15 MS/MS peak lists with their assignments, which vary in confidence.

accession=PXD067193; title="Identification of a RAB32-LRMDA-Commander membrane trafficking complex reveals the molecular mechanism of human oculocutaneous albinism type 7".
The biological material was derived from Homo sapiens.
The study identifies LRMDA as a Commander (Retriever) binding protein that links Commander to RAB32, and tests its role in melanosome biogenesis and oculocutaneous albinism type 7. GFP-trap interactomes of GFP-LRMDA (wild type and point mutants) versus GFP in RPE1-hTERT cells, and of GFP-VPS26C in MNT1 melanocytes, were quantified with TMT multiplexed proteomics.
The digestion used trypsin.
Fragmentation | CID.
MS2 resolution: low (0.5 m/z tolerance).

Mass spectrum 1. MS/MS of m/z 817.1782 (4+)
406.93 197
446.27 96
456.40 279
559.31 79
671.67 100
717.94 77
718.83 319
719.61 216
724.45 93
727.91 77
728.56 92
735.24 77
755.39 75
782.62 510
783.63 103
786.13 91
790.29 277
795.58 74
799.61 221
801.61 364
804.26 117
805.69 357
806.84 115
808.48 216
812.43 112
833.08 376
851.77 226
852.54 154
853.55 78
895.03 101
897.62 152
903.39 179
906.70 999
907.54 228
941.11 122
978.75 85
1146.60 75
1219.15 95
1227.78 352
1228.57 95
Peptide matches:
* (tmt)-LLPPGDTSEDSLFTPRPGEGSAPGVLPSSR (probable)
Chemical formula: C140[13C]4H230N37[15N]O48
Calculated monoisotopic mass: 3264.6829 Da
Explained intensity: 50%
Neutral mass: 3264.684 Da
Fragment assignments: y4+ (446.27); y5+ (559.31); y8+ (812.43); y8++ (406.93); y16++ (782.62); y17++ (833.08); y18++ (906.70); b2+ (456.40); b12++ (727.91); b13++ (801.61); b16++ (978.75); b22++ (1227.78); y8-NH3+ (795.58); y18-H2O++ (897.62); y20+++ or b11++ (671.67)

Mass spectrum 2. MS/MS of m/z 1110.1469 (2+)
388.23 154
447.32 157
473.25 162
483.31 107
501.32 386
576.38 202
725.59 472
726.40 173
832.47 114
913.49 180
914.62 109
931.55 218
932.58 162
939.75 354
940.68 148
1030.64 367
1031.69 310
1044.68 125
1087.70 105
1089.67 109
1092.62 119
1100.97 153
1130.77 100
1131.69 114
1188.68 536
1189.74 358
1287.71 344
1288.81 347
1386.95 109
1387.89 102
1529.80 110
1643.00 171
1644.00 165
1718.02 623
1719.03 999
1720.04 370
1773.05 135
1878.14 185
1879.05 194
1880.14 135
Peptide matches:
* (tmt)-M(ox)LLSLQPFLQDAIQK(tmt) (probable)
Chemical formula: C96[13C]8H173N21[15N]2O27S
Calculated monoisotopic mass: 2218.2801 Da
Explained intensity: 14%
Neutral mass: 2218.279 Da
Fragment assignments: y7+ (1044.68); y9+ (1288.81); y11+ (1529.80); b2-NH3+ (473.25); b6-H2O+ or y6-H2O+ (913.49); y6+ or b6+ (931.55); prec-H2O++ (1100.97)

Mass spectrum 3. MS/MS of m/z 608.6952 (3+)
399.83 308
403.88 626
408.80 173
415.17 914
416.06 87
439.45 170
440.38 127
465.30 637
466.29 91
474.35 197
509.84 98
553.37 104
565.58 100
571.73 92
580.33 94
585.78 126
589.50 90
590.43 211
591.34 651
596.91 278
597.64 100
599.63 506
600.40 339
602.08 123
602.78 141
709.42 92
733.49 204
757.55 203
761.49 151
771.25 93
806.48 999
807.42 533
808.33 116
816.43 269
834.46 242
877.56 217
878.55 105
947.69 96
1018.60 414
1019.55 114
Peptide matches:
* (tmt)-VAVFSTLAPGVLHGAR (secure)
Chemical formula: C81[13C]4H139N22[15N]O21
Calculated monoisotopic mass: 1823.0620 Da
Explained intensity: 45%
Neutral mass: 1823.064 Da
Fragment assignments: y5+ (553.37); y7+ (709.42); y8+ (806.48); y8++ (403.88); y9+ (877.56); y9++ (439.45); b5+ (733.49); b6+ (834.46); b7+ (947.69); b8+ (1018.60); b8++ (509.84); b13++ (761.49); b6-H2O+ or b15-H2O++ (816.43); prec-H2O+++ (602.78); y8+ M+1 (807.42); y9+ M+1 (878.55); b8+ M+1 (1019.55)

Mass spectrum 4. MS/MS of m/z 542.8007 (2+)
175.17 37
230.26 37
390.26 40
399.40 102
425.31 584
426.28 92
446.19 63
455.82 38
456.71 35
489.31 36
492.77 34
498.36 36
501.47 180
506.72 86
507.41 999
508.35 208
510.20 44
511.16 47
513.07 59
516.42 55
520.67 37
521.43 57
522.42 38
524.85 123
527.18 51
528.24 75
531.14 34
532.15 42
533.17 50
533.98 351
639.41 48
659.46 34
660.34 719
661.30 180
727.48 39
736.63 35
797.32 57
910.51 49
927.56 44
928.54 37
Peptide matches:
* (tmt)-SEVDHLR (favoured)
Neutral mass: 1083.587 Da
Fragment assignments: y1+ (175.17); y3+ (425.31); y5+ (639.41); b2+ (446.19); b4+ (660.34); b5+ (797.32); b5++ (399.40); b6+ (910.51); prec-H2O++ (533.98); y3+ M+1 (426.28); b4+ M+1 (661.30)

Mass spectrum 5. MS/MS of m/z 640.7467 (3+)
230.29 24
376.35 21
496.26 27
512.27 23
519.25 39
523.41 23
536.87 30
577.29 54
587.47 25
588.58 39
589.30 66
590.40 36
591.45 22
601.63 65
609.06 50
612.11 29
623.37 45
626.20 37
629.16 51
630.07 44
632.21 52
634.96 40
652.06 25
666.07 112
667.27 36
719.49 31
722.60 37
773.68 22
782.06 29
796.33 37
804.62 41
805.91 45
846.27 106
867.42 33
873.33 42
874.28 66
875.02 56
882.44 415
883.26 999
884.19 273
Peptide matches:
* (tmt)-K(tmt)QK(tmt)EEITK(tmt) (probable)
Chemical formula: C75[13C]16H158N16[15N]4O23
Calculated monoisotopic mass: 1919.2227 Da
Explained intensity: 9%
Neutral mass: 1919.218 Da
Fragment assignments: y1+ (376.35); y4+ (719.49); b1+ (587.47); b4++ (601.63); b5++ (666.07); b6++ (722.60)

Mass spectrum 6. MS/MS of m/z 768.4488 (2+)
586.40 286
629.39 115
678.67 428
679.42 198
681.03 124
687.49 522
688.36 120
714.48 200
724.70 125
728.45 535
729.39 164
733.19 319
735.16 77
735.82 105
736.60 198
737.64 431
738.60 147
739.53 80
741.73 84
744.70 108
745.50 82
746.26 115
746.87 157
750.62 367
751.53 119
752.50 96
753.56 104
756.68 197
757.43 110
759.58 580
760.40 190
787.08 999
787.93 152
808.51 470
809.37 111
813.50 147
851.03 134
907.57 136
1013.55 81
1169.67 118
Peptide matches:
* (tmt)-HGVGLDVPPIFR (probable)
Chemical formula: C69[13C]4H115N18[15N]O17
Calculated monoisotopic mass: 1534.8823 Da
Explained intensity: 26%
Neutral mass: 1534.883 Da
Fragment assignments: y5+ (629.39); y6+ (728.45); y9+ (1013.55); y11+ (1169.67); b6+ (808.51); b7+ (907.57); prec-H2O++ (759.58); y6+ M+1 (729.39); b6+ M+1 (809.37)

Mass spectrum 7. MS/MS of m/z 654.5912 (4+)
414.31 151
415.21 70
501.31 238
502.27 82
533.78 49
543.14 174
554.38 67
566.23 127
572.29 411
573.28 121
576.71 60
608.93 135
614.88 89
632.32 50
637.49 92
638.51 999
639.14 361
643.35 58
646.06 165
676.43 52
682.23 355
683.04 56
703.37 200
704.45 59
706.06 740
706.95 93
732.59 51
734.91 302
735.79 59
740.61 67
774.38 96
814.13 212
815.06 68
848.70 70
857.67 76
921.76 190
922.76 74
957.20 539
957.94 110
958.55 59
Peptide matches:
* (tmt)-EISLLNSIHENFSQAMASPAAR (secure)
Chemical formula: C110[13C]4H184N31[15N]O36S
Calculated monoisotopic mass: 2614.3376 Da
Explained intensity: 37%
Neutral mass: 2614.336 Da
Fragment assignments: y4+ (414.31); y5+ (501.31); y6+ (572.29); y7+ (703.37); y8+ (774.38); b11++ (740.61); b12++ (814.13); b13++ (857.67); b14++ (921.76); b15++ (957.20); y6-H2O+ (554.38); a7+ (958.55); y5+ M+1 (502.27); y6+ M+1 (573.28); y7+ M+1 (704.45)

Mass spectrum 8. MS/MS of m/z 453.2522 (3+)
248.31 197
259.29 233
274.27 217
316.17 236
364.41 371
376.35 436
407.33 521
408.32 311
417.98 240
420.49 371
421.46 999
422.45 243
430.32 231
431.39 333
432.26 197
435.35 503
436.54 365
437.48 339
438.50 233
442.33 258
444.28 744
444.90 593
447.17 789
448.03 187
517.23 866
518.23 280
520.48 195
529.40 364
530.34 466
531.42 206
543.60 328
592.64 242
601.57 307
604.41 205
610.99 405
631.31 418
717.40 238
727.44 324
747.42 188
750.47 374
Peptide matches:
* (tmt)-HYTPLPSASR (probable)
Chemical formula: C58[13C]4H97N16[15N]O17
Calculated monoisotopic mass: 1356.7353 Da
Explained intensity: 33%
Neutral mass: 1356.735 Da
Fragment assignments: y4+ (420.49); y5+ (517.23); y5++ (259.29); y7+ (727.44); y7++ (364.41); b2+ (530.34); b3+ (631.31); b5++ (421.46); b9++ (592.64); y5+ M+1 (518.23); b2+ M+1 (531.42)

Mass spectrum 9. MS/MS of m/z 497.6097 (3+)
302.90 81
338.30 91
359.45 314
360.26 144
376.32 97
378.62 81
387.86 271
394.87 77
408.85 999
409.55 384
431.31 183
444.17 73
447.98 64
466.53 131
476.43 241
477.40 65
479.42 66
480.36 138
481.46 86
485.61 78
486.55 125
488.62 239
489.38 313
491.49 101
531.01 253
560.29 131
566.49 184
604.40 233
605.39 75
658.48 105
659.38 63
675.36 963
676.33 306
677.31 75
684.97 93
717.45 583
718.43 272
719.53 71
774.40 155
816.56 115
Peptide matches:
* (tmt)-FVQIVDEANAR (secure)
Chemical formula: C63[13C]4H108N17[15N]O20
Calculated monoisotopic mass: 1489.8092 Da
Explained intensity: 71%
Neutral mass: 1489.807 Da
Fragment assignments: y3+ (360.26); y4+ (431.31); y5+ (560.29); y6+ (675.36); y6++ (338.30); y7+ (774.40); y7++ (387.86); y8++ (444.17); b2+ (476.43); b3+ (604.40); b4+ (717.45); b4++ (359.45); b5+ (816.56); b5++ (408.85); b6++ (466.53); b7++ (531.01); b8++ (566.49); b2+ M+1 (477.40); b3+ M+1 (605.39); y6+ M+1 (676.33); b4+ M+1 (718.43)

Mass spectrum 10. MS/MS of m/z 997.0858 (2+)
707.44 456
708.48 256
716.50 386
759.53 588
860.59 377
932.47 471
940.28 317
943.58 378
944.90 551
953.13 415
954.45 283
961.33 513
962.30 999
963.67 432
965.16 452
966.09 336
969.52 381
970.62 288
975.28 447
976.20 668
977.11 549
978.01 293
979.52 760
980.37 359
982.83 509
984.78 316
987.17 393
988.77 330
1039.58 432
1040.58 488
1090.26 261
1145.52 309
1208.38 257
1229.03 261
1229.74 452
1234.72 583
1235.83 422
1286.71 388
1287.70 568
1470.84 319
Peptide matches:
* (tmt)-VTLSEGPHHVALFK(tmt) (favoured)
* (tmt)-VTLSEGHPHVALFK(tmt) (outside chance)
These differ by one swap of neighbours.
Neutral mass: 1992.157 Da
Fragment assignments under the best match: y4+ (707.44); y6+ (943.58); y9+ (1234.72); b5+ (759.53); b10+ (1286.71); b12+ (1470.84); y4+ M+1 (708.48); y9+ M+1 (1235.83)

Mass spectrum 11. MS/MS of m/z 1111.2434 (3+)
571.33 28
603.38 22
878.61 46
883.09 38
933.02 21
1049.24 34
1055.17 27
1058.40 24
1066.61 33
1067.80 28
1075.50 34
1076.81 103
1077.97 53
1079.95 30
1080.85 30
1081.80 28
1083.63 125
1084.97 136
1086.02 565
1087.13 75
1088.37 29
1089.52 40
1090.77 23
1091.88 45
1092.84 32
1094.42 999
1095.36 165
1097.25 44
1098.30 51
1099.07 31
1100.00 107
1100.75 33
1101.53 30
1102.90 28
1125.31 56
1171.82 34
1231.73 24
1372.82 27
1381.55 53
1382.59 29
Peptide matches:
* (tmt)-LLDGNLLDGQAEVFGSDDDHIQFVQK(tmt) (uncertain)
Neutral mass: 3330.708 Da
Fragment assignments: y3+ (603.38); y5+ (878.61); y13++ (883.09); y18++ (1125.31); b3+ (571.33); b8+ (1083.63); b8-NH3+ (1066.61)

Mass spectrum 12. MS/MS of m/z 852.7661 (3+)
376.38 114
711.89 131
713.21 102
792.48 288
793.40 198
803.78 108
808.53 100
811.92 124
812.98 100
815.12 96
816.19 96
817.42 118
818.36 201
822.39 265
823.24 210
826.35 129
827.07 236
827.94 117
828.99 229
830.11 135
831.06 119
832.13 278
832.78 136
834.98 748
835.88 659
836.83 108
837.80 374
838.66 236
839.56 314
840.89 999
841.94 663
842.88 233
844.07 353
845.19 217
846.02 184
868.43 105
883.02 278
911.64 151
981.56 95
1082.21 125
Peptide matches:
* (tmt)-MENFAPEFQVGDGIGMDLK(tmt) (uncertain)
Neutral mass: 2555.276 Da
Fragment assignments: y1+ (376.38); y5+ (792.48); y14++ (868.43); b5+ (822.39); b10++ (711.89); b13++ (826.35); b14++ (883.02); b15++ (911.64); b13-H2O++ (817.42); b18-H2O++ (1082.21)

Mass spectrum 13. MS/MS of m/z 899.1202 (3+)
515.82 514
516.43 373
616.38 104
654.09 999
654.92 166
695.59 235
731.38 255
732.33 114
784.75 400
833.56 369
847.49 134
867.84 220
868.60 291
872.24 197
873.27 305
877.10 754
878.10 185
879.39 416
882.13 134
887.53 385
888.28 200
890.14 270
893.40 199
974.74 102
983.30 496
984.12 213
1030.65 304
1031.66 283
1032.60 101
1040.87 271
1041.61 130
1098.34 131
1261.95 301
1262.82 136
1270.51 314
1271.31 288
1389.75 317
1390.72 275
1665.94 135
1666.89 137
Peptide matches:
* (tmt)-DRDDNSVVGSDFEPWTNK(tmt)R (probable)
Chemical formula: C110[13C]8H181N31[15N]2O39
Calculated monoisotopic mass: 2694.3404 Da
Explained intensity: 48%
Neutral mass: 2694.339 Da
Fragment assignments: y6+ (1030.65); y6++ (515.82); y8++ (654.09); y15++ (983.30); y16++ (1040.87); y17++ (1098.34); y18+++ (784.75); b3+ (616.38); b4+ (731.38); b7++ (516.43); b11+ (1389.75); b11++ (695.59); b13+ (1665.94); b14++ (882.13); prec-H2O+++ (893.40); b4+ M+1 (732.33); b11+ M+1 (1390.72); b13+ M+1 (1666.89)

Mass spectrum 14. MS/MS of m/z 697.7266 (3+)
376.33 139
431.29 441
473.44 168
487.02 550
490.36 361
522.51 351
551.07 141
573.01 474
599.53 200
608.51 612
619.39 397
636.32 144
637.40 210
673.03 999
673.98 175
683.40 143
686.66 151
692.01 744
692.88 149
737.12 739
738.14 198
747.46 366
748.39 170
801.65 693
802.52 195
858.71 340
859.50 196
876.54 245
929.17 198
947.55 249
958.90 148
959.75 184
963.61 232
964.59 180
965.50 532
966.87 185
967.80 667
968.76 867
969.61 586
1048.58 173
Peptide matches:
* (tmt)-K(tmt)QQEATAEQENK(tmt) (secure)
Chemical formula: C80[13C]12H154N21[15N]3O30
Calculated monoisotopic mass: 2090.1576 Da
Explained intensity: 56%
Neutral mass: 2090.158 Da
Fragment assignments: y1+ (376.33); y2+ (490.36); y3+ (619.39); y4+ (747.46); y5+ (876.54); y6+ (947.55); y7+ (1048.58); b4++ (487.02); b5++ (522.51); b6++ (573.01); b7++ (608.51); b8++ (673.03); b9++ (737.12); b10++ (801.65); b11++ (858.71); b7-H2O++ (599.53); prec-H2O+++ (692.01); y4+ M+1 (748.39)

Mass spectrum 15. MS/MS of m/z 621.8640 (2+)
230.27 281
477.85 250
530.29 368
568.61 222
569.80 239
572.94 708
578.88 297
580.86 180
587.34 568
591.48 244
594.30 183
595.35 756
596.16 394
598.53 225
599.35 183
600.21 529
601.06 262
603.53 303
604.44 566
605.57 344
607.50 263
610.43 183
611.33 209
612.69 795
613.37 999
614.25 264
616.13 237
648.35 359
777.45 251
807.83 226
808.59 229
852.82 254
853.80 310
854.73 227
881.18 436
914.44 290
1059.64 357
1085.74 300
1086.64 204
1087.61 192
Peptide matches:
* (tmt)-VHEGSQK(tmt) (probable)
Chemical formula: C48[13C]8H93N13[15N]2O16
Calculated monoisotopic mass: 1241.7134 Da
Explained intensity: 23%
Neutral mass: 1241.713 Da
Fragment assignments: y3+ (591.48); y4+ (648.35); y5+ (777.45); y6+ (914.44); b3+ (595.35); prec-H2O++ (612.69); b3+ M+1 (596.16)